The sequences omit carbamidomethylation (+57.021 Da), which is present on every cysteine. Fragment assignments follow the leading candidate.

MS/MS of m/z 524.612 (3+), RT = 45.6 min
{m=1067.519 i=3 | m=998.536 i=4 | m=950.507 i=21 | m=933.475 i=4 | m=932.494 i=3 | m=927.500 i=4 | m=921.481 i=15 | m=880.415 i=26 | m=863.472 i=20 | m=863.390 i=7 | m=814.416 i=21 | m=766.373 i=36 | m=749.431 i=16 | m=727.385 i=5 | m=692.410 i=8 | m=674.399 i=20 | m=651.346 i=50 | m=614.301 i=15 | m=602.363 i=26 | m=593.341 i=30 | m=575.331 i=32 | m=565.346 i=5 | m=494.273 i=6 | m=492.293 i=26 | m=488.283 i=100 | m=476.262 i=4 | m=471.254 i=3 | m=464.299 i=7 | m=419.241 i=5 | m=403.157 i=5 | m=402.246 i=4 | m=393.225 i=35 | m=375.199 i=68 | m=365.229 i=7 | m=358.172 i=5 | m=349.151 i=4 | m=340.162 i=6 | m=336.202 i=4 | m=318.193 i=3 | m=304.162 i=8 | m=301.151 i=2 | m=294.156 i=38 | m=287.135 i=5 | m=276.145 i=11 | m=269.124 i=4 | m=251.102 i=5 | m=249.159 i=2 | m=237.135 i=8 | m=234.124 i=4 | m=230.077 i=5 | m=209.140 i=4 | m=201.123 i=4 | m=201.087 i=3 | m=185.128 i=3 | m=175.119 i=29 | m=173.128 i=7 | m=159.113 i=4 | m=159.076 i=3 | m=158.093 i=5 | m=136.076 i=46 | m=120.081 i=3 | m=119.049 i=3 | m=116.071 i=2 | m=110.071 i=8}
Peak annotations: imm. H at 110.071, imm. Y at 136.076, y1-NH3 at 158.093, int VT-CO at 173.128, y1 at 175.119, int LA at 185.128, int AE at 201.087, int VT at 201.123, int VH-CO at 209.140, int ND at 230.077, int VH at 237.135, b3-H2O at 276.145, y2-NH3 at 287.135, b3 at 294.156, y2 at 304.162, int VHV at 336.202, y3-NH3 at 358.172, a4 at 365.229, y3 at 375.199, b4 at 393.225, a5 at 464.299, y4-NH3 at 471.254, y4 at 488.283, b5 at 492.293, a6 at 565.346, b6-H2O at 575.331, b6 at 593.341, y5 at 651.346, b7-H2O at 674.399, b7 at 692.410, y6 at 766.373, y7-NH3 at 863.390, y7 at 880.415, b9 at 921.481, b10-NH3 at 1067.519
Interpretation: GVHVVTVNDYLAER [0.99]
Elemental formula: C69H110N20O22
Calculated mass: 1570.8104 Da
Explained intensity: 76%
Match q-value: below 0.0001
Order taken from the database: G1-H3
Probable co-eluting peptide: TGVDSLAISIGTSHGR, charge 3, m/z 524.28; its peaks: b2 at 159.076, y6 at 614.301, y7 at 727.385, y8 at 814.416, y9 at 927.500, y10 at 998.536

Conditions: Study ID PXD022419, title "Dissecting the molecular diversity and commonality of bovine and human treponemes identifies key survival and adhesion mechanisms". Conditions of this sample: organism: Treponema phagedenis; material: cell pellet. Enzymatic digestion was performed using trypsin. Acquisition was done on Q Exactive.